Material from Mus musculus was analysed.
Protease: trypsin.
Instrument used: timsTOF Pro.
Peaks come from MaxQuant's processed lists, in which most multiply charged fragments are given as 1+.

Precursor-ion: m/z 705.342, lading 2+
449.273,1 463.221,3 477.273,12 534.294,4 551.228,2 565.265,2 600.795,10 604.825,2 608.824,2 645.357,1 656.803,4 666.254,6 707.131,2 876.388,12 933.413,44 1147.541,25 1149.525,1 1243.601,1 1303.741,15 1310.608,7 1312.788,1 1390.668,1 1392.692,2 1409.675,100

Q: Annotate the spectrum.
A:
449.273  a3
477.273  b3
534.294  b4
551.228  y4
565.265  y9-H2O^2
666.254  y5
876.388  y7
933.413  y8
1147.541  y9
1310.608  y10
1409.675  parent

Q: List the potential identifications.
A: VYK[+86.0368]GPLDC[+57.0215]SER (strong)

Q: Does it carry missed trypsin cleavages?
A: Missed sites: 0.

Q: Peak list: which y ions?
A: y4, y5, y7, y8, y9 and y10.

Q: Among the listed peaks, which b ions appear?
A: b3 and b4.

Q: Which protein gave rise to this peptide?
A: Cation-independent mannose-6-phosphate receptor (Igf2r, Q07113), residues 2025 to 2035.